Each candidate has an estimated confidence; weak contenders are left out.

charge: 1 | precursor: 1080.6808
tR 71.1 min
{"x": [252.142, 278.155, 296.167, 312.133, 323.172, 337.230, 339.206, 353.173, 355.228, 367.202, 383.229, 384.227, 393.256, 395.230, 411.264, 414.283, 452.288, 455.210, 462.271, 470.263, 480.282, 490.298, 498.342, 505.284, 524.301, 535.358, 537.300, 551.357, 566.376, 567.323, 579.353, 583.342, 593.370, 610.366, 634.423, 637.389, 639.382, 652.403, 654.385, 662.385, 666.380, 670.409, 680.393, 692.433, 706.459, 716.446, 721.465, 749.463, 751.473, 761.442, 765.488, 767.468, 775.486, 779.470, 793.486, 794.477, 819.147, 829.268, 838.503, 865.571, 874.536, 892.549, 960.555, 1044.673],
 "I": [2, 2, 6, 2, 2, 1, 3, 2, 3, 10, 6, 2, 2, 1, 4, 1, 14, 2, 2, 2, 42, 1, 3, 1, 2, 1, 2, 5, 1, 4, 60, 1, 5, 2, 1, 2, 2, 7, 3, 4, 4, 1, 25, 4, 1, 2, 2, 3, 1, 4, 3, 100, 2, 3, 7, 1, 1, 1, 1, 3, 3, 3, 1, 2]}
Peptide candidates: {"SLLPPTALVGL": 0.99}
Theoretical neutral mass: 1079.6590 Da
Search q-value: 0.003
Precursor neutral mass: 1079.674 Da
Annotation:
767.468	y8
579.353	int(PPTALV)
480.282	int(PPTAL)
680.393	b7
367.202	int(PPTA)
652.403	y7-H2O
793.486	b8
383.229	int(PTAL)
662.385	b7-H2O
411.264	b4
749.463	y8-H2O
892.549	b9
765.488	a8
874.536	b9-H2O
775.486	b8-H2O
384.227	int(PTAL) iso1
670.409	y7
794.477	b8 iso1
490.298	b5-H2O

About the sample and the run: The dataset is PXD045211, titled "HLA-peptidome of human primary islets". Sampled organism(s): Homo sapiens. Experimental condition: material: pancreatic islets; clinical group: non-diabetic donor; treatment: none (untreated); extract: HLA class I-bound peptides (W6/32 immunoprecipitation). Sample preparation did not include digestion with a protease. Source instrument: timsTOF SCP.